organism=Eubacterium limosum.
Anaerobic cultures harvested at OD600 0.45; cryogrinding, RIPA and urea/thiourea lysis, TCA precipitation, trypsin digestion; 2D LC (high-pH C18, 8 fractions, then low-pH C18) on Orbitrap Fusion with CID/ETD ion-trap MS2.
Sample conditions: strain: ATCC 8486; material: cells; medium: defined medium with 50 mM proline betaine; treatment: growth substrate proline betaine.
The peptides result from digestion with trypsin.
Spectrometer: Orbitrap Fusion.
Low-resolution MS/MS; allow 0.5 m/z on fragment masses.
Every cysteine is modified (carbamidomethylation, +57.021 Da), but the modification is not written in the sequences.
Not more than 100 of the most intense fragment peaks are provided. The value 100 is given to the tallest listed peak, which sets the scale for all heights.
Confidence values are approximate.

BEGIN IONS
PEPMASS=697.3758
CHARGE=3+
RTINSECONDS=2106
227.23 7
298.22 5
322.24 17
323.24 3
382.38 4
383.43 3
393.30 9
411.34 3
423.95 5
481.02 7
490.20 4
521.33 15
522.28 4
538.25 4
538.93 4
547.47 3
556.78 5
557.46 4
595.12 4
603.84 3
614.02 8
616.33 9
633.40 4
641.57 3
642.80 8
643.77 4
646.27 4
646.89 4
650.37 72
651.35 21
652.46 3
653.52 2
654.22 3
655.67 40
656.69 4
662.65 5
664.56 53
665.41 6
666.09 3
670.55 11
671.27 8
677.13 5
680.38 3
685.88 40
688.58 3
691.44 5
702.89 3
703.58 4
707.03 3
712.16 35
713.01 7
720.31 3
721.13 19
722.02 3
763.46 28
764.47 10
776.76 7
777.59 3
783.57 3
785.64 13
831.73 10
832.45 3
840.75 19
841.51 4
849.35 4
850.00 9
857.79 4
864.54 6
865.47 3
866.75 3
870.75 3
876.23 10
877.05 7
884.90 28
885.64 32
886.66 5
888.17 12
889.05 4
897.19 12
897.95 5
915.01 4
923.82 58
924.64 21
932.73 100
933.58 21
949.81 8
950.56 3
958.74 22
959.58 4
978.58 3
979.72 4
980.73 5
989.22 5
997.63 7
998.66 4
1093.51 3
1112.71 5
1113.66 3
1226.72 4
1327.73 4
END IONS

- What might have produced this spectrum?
  ILAIDKETLDNTIEQAFR
Chance of being right: 0.99

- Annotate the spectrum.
  322.24 = y2, 393.30 = y3, 521.33 = y4, 650.37 = y5, 763.46 = y6, 864.54 = y7, 978.58 = y8, 1093.51 = y9, 547.47 = y9^2+, 603.84 = y10^2+, 897.19 = y15^2+, 932.73 = y16^2+, 989.22 = y17^2+, 227.23 = b2, 298.22 = b3, 411.34 = b4, 783.57 = b7, 997.63 = b9, 1112.71 = b10, 1226.72 = b11, 614.02 = b11^2+, 1327.73 = b12, 664.56 = b12^2+, 721.13 = b13^2+, 785.64 = b14^2+, 884.90 = b16^2+, 958.74 = b17^2+, 888.17 = y15-H2O^2+, 655.67 = b12-H2O^2+, 712.16 = b13-H2O^2+, 876.23 = b16-H2O^2+, 616.33 = y16-H2O^3+ or y16-NH3^3+, 840.75 = y14^2+ or b15-H2O^2+, 522.28 = y4 isotope, 651.35 = y5 isotope, 764.47 = y6 isotope, 865.47 = y7 isotope, 998.66 = b9 isotope, 1113.66 = b10 isotope